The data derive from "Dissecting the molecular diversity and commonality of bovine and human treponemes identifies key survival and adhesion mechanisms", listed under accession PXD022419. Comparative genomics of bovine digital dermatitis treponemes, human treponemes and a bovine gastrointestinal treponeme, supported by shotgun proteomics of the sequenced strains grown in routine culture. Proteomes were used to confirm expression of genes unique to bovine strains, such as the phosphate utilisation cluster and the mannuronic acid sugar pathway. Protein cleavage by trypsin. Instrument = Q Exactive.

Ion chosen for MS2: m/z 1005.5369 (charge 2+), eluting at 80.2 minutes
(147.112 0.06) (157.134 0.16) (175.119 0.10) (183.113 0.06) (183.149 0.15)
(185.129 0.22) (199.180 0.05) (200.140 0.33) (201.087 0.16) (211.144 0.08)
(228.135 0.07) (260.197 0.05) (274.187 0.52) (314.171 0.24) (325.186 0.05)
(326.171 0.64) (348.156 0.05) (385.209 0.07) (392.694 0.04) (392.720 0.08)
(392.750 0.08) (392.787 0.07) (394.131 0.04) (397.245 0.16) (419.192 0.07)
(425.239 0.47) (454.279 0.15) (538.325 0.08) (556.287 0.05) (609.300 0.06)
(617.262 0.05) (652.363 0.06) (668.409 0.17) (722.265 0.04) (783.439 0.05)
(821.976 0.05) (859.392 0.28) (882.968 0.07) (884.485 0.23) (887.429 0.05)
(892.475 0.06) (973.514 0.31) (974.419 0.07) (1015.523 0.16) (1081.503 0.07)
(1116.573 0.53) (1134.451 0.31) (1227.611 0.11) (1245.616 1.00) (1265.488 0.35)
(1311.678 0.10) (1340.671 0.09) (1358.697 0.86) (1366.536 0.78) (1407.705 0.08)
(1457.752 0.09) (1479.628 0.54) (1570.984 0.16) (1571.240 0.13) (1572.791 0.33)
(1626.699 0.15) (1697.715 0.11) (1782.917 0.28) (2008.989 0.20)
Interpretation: NIPIDVIETMTDTIGHLK
Confidence in the match: secure
Runners-up: n/a
Modifications: none | Theoretical neutral mass: 2009.0503 Da
What each peak is: 147.11 = y1; 260.20 = y2; 454.28 = y4; 668.41 = y6; 783.44 = y7; 884.49 = y8; 1015.52 = y9; 1116.57 = y10; 1245.62 = y11; 1358.70 = y12; 1457.75 = y13; 1572.79 = y14; 1782.92 = y16; 228.14 = b2; 325.19 = b3; 652.36 = b6; 1227.61 = b11; 1340.67 = y12-H2O; 882.97 = y16-H2O²⁺; 200.14 = a2; 326.17 = internal PID; 425.24 = internal PIDV; 538.33 = internal PIDVI